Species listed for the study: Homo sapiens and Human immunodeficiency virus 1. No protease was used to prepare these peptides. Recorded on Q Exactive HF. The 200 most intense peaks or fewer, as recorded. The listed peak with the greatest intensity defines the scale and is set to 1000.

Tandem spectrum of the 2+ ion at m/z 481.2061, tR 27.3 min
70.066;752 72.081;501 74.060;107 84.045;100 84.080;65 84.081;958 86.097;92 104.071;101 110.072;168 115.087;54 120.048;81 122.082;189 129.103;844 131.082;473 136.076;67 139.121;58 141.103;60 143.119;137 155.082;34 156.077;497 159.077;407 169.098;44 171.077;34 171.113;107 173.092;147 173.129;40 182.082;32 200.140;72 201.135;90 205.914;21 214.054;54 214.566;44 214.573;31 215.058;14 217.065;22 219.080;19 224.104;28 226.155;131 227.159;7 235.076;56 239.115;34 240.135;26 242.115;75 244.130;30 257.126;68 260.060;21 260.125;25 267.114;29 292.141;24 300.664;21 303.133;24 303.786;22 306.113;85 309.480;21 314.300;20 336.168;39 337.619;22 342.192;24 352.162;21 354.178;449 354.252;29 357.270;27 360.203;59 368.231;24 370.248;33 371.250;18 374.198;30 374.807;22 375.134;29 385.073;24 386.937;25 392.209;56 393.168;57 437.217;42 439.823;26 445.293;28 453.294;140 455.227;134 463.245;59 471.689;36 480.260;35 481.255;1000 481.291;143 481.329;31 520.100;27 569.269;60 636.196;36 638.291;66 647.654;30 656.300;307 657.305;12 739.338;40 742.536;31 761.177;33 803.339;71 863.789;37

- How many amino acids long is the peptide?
  It has 9 residues.

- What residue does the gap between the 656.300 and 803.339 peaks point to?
  The gap amounts to 147.039; the matching residue is methionine (M) with oxidation at residue mass 147.035.

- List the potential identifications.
  1) SAM(ox)SNTPTH: 0.99

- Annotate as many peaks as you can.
  70.066 immonium P, 156.077 y1, 131.082 a2, 354.178 y3, 159.077 b2, 656.300 y6, 110.072 immonium H, 455.227 y4, 74.060 immonium T, 306.113 b3, 242.115 b3-CH4SO, 803.339 y7, 257.126 y2, 638.291 y6-H2O, 569.269 y5, 393.168 y7-H2O(2+), 437.217 y4-H2O, 739.338 y7-CH4SO, 336.168 y3-H2O, 239.115 y2-H2O, 375.134 b4-H2O, 303.133 SNT internal, 657.305 y6 13C

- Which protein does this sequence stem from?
  Ankyrin repeat domain-containing protein 17 (ANKRD17, O75179, Homo sapiens), residues 1035 to 1043.

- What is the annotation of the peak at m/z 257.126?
  What appears at m/z 257.126 is y2, namely the last 2 residues (TH), charge 1+.

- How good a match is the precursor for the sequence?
  Computed m/z 481.2058, giving +0.6 ppm error.

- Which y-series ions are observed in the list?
  y1, y2, y3, y4, y5, y6 and y7.